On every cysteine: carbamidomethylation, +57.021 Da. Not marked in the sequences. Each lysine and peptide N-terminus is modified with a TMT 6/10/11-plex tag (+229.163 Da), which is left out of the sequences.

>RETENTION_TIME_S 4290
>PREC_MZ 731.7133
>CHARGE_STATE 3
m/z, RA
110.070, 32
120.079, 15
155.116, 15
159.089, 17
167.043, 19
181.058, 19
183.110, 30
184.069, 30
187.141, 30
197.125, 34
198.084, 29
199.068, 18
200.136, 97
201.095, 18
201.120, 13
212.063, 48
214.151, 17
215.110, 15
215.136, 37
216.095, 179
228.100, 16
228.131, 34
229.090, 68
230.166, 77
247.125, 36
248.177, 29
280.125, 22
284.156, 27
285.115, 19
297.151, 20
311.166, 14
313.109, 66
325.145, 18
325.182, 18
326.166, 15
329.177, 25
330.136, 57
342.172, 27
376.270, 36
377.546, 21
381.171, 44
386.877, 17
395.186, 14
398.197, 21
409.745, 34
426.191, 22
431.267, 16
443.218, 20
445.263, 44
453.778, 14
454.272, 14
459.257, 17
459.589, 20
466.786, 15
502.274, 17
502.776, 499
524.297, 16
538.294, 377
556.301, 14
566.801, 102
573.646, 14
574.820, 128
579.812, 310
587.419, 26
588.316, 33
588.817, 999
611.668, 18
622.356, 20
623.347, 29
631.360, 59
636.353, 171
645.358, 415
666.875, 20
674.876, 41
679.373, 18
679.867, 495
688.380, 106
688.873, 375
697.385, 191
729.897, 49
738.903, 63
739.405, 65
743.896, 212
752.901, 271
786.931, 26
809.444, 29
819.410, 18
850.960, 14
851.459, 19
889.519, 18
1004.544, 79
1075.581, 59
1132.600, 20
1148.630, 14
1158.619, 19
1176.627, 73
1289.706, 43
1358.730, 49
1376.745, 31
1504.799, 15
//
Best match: KACADATLSQITNNID
Assignment confidence: near certain, 99%
PTMs: only the fixed ones | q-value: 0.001 | Protein: Guanine nucleotide-binding protein G(I)/G(S)/G(T) subunit beta-1 (Gnb1, P62874) | Protein positions: 23-38 | Neutral mass: 2192.118 Da
What each peak is:
183.110,int LS-H2O
187.141,int TL-CO
197.125,int TL-H2O
198.084,int SQ-H2O
200.136,int NI-CO
201.095,int NN-CO
201.120,int LS
215.136,int TL
216.095,int SQ
228.131,int NI
229.090,int NN
230.166,whole tag
247.125,y2
311.166,int LSQ-H2O
329.177,int LSQ
330.136,int TNN
342.172,int NNI
409.745,b3++
443.218,int ITNN
445.263,b4++
502.776,b5++
538.294,b6++
579.812,b7-H2O++
587.419,b1
588.817,b7++
636.353,b8-H2O++
645.358,b8++
679.867,b9-H2O++
688.873,b9++
743.896,b10-H2O++
752.901,b10++
809.444,b11++
850.960,b12-H2O++
851.459,b12-NH3++
889.519,b4
1004.544,b5
1075.581,b6
1148.630,a7
1158.619,b7-H2O
1176.627,b7
1289.706,b8
1358.730,b9-H2O
1376.745,b9
1504.799,b10

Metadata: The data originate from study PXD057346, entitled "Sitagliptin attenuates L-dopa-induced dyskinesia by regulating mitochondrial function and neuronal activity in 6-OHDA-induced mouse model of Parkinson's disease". The sample derives from Mus musculus. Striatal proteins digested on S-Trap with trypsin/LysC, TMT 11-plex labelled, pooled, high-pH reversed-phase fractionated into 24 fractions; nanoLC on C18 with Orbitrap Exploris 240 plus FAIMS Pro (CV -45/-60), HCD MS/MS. The sample: run type: fraction series; material: striatum; mixed conditions: vehicle + L-dopa and sitagliptin + L-dopa; fraction: fraction 09. Digested with trypsin. Measured on Orbitrap Exploris 240 (HCD).